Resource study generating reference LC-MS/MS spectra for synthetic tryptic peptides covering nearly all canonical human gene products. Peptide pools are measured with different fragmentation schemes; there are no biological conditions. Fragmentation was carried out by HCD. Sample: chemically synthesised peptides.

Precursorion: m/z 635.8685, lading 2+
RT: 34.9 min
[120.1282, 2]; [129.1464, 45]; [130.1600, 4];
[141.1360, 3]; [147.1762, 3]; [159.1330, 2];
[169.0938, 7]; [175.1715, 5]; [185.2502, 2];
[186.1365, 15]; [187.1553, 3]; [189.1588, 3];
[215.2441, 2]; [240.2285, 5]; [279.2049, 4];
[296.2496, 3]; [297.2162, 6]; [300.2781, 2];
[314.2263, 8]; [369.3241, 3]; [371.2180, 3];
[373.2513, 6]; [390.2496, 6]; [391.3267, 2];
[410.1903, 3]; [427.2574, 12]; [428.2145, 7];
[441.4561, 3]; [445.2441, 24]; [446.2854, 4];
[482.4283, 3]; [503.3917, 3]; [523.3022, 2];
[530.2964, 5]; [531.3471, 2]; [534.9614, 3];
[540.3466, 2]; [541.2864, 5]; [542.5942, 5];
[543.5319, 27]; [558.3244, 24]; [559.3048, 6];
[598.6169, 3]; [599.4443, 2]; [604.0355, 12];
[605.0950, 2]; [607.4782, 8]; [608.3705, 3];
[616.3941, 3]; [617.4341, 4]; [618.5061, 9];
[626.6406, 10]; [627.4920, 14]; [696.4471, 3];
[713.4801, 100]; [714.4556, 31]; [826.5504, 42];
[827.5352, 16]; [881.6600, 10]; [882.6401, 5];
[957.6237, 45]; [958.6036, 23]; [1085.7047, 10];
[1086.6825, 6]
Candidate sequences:
* GQKMLPLLSQR (about even, 60%)
Measured neutral mass: 1269.722 Da
Peak annotations:
541.2864	b5-NH3+